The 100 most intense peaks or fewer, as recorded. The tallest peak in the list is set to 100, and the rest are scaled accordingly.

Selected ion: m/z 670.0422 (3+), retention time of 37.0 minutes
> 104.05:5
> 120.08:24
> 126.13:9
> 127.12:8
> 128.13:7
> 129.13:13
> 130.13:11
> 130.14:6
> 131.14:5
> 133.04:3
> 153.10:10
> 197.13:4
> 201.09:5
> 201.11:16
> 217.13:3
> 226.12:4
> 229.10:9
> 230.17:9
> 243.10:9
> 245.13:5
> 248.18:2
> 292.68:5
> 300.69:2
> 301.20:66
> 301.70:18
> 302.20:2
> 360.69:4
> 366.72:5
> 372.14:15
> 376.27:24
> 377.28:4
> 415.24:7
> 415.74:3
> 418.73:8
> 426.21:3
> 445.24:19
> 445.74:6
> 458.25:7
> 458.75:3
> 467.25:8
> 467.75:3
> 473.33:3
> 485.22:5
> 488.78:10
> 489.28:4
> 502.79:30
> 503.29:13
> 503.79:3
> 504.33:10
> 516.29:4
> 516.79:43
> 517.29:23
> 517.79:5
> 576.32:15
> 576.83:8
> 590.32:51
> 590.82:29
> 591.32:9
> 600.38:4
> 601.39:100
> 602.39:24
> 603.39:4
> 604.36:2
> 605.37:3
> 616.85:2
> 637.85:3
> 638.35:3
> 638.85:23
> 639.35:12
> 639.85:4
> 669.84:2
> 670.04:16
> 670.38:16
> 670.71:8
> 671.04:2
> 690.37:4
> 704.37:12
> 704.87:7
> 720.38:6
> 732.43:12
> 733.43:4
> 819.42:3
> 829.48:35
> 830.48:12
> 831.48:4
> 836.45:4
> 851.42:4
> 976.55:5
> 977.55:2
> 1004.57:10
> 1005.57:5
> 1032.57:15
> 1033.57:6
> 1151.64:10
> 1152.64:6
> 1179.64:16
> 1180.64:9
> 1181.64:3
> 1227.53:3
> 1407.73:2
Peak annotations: y1 +K[TMT6plex] (376.27); y2 +Q (504.33); y3 +P (601.39); y3^2 (301.20); y4 +M (732.43); y4^2 (366.72); y5 +P (829.48); y5^2 (415.24); y6 +F (976.55); y6^2 (488.78); b5 (836.45); b5^2 (418.73); b6^2 +P (467.25); b7 +V (1032.57); b7^2 (516.79); b8 +F (1179.64); b8^2 (590.32); b9^2 +P (638.85); b10 +M (1407.73); b10^2 (704.37); y3-17^2 (292.68); b5-17 (819.42); b6-18^2 (458.25); a7 (1004.57); a8 (1151.64); prec^3 (670.04); int(PV) (197.13); int(PM-28) (201.11); int(FP-28) (217.13); int(PQ) (226.12); int(PM) (229.10); int(FP) (245.13); imm M (104.05); imm F (120.08); whole tag (230.17); reporter (126.13); reporter (127.12); reporter (128.13); reporter (129.13); reporter (130.13); reporter (130.14); reporter (131.14); y3^2 iso1 (301.70); y3^2 iso2 (302.20); y1 iso1 (377.28); y5^2 iso1 (415.74); b6-18^2 iso1 (458.75); b6^2 iso1 (467.75); y6^2 iso1 (489.28); b7^2 iso1 (517.29); b7^2 iso2 (517.79); b8^2 iso1 (590.82); b8^2 iso2 (591.32); y3 iso1 (602.39); y3 iso2 (603.39); b9^2 iso1 (639.35); b9^2 iso2 (639.85); prec^3 iso1 (670.38); b10^2 iso1 (704.87); y4 iso1 (733.43); y5 iso1 (830.48); y5 iso2 (831.48); y6 iso1 (977.55); a7 iso1 (1005.57); b7 iso1 (1033.57); a8 iso1 (1152.64); b8 iso1 (1180.64); b8 iso2 (1181.64)
Sequence: [TMT6plex]-REGYTPVFPMPQK[TMT6plex] [confident]
Mods: a TMT 6/10/11-plex tag on the N-terminus and a TMT 6/10/11-plex tag on K13
Formula: C87[13C]8H148N20[15N]2O23S
Monoisotopic mass: 2007.1017 Da
Precursor mass error: +1.5 ppm
Bond coverage: 8 of 12
Protein's organism: Oceanidesulfovibrio marinus
Neutral mass: 2007.105 Da

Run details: This one is from Oceanidesulfovibrio marinus. The sample: run type: fraction series; strain: CS1; material: cells. Digestion enzyme: trypsin. The peptide ions were fragmented by HCD; the mass spectrometer was Q Exactive Plus.